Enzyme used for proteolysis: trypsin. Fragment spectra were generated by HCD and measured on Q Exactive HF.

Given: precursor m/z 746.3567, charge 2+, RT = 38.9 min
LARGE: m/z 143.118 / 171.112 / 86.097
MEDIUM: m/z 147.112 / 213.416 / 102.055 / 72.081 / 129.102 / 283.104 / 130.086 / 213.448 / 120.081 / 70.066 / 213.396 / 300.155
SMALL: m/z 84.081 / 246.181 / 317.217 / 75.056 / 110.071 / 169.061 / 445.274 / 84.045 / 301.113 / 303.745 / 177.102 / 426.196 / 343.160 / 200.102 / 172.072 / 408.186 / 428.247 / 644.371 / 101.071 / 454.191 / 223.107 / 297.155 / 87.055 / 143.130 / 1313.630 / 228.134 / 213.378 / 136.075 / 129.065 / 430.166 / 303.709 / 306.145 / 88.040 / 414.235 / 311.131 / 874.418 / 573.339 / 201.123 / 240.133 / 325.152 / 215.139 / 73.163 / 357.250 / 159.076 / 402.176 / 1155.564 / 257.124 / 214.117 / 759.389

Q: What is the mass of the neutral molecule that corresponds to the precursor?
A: 1490.699 Da, which is the difference m/z − 1.00728 multiplied by 2.

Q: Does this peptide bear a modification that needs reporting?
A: No modification to report.

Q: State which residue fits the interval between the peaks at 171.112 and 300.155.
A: Gap: 129.043 | Match: glutamate (E) | Residue mass: 129.043

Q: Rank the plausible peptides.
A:
  GIEGNFDDAQQAVK	very high, 99%

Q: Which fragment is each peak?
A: 147.112 [y(1)], 246.181 [y(2)], 317.217 [y(3)], 445.274 [y(4)], 573.339 [y(5)], 644.371 [y(6)], 759.389 [y(7)], 874.418 [y(8)], 171.112 [b(2)], 300.155 [b(3)], 129.102 [y(1)-H2O], 130.086 [y(1)-NH3], 428.247 [y(4)-NH3], 454.191 [b(5)-NH3], 143.118 [a(2)], 172.072 [internal-GN], 200.102 [internal-AQ], 257.124 [internal-QQ], 283.104 [internal-EGN-H2O], 301.113 [internal-EGN], 72.081 [imm. V], 84.045 [imm. E-H2O], 84.081 [imm. K-NH3], 86.097 [imm. L/I], 87.055 [imm. N], 88.040 [imm. D], 101.071 [imm. Q], 102.055 [imm. E], 120.081 [imm. F]